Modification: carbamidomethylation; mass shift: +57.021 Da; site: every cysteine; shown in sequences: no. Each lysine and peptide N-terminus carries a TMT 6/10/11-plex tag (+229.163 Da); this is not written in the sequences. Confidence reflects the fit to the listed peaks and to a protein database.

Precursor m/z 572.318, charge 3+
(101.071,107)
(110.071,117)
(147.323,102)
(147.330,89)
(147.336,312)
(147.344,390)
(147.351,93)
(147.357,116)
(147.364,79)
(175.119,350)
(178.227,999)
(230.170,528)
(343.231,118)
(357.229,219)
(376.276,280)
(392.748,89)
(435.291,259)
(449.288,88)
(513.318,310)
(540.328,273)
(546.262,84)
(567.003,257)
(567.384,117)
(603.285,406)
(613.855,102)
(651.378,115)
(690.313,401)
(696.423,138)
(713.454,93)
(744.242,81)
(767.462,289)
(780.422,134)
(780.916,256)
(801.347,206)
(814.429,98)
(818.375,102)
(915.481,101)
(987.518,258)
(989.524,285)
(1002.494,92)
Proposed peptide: VRVEALQSGGGQER
Certainty: secure
Not ruled out: -
Mods: only the fixed ones | Matched intensity: 44% | Cleavages seen: 8 of 13 | From protein: Cysteine desulfurase (Nfs1, Q99P39) | Location: 270-283 | Order not fixed by the main ion series: V1-E4, G11-E13
Ion assignments: Imm-Q (101.071), y1 (175.119), whole tag (230.170), b4^2+ (357.229), b5^2+ (392.748), b6^2+ (449.288), b7^2+ (513.318), y5 (546.262), b3-NH3 (567.384), y6 (603.285), b10^2+ (613.855), y7 (690.313), b4-NH3 (696.423), b4 (713.454), b5-NH3 (767.462), y8-NH3 (801.347), y8 (818.375), y10 (1002.494)

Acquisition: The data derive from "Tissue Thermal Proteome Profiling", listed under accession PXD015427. Organism: Rattus norvegicus. Peptides were produced with trypsin as the protease. MS/MS on Q Exactive, fragmentation by HCD.